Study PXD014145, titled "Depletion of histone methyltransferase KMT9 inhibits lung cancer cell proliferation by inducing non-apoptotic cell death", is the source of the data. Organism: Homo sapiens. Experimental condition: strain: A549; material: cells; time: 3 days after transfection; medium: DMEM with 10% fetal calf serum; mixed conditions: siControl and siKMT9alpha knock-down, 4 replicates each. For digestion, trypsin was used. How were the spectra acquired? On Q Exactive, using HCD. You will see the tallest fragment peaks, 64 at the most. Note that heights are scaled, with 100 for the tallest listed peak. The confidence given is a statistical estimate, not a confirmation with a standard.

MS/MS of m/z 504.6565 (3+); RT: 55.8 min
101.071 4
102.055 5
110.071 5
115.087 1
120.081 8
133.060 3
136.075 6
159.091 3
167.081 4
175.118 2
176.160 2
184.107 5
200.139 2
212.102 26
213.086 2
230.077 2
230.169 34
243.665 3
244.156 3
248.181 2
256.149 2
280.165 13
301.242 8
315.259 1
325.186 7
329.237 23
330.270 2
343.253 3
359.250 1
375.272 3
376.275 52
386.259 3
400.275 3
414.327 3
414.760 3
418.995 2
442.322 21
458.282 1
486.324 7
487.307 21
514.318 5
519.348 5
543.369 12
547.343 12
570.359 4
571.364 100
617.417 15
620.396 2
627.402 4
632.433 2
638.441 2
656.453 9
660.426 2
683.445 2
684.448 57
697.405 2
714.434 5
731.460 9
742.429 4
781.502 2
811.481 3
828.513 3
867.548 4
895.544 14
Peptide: (+229.16)-VIELPNIQK(+229.16)
P(correct): 99%
Mods: a TMT 6/10/11-plex tag on the N-terminus and a TMT 6/10/11-plex tag on K9
Monoisotopic mass: 1510.9489 Da
Precursor error: -0.8 ppm
Explained intensity: 79%
Bonds covered: 7 of 8
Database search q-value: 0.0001
Protein: Ubiquitin carboxyl-terminal hydrolase 11 (USP11, P51784)
Taxon: Homo sapiens
Measured neutral mass: 1510.948 Da
Order not fixed by the main ion series: I7-Q8
Explained peaks: y1+ +K(+229.16) 376.275, y3+ +IQ 617.417, y4+ +N 731.460, y5+ +P 828.513, y5++ 414.760, b1+ +(+229.16)-V 329.237, b2+ +I 442.322, b3+ +E 571.364, b4+ +L 684.448, b5+ +P 781.502, b6+ +N 895.544, y1-NH3+ 359.250, y2-H2O+ 486.324, y2-NH3+ 487.307, y2-NH3++ 244.156, y4-NH3+ 714.434, y5-NH3+ 811.481, a1+ 301.242, a2+ 414.327, a3+ 543.369, a4+ 656.453, a6+ 867.548, int(PN-CO) 184.107, int(PN) 212.102, int(LPN) 325.186, imm. Q 101.071, imm. E 102.055, tag ion 230.169